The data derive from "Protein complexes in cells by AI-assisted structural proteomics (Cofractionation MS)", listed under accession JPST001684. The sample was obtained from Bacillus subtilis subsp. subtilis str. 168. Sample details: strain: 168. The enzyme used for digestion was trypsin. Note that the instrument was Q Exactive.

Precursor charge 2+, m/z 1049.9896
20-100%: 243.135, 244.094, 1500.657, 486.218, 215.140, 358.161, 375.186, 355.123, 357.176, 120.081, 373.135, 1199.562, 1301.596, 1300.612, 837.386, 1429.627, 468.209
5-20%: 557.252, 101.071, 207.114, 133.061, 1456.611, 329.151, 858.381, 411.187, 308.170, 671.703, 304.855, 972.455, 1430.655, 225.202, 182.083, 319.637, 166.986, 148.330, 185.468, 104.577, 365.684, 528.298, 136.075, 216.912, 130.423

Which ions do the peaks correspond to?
{"b2": 243.135, "DQ internal": 244.094, "y13": 1500.657, "b4": 486.218, "a2": 215.140, "b3": 358.161, "EDQ-H2O internal": 355.123, "DQL internal": 357.176, "imm(F)": 120.081, "EDQ internal": 373.135, "y10": 1199.562, "y11": 1300.612, "y7": 837.386, "y12": 1429.627, "b4-H2O": 468.209, "imm(Q)": 101.071, "y2": 329.151, "HGI internal": 308.170, "y1": 182.083, "imm(Y)": 136.075}

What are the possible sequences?
IEDQLAETAQYHGINSFY, probability 99%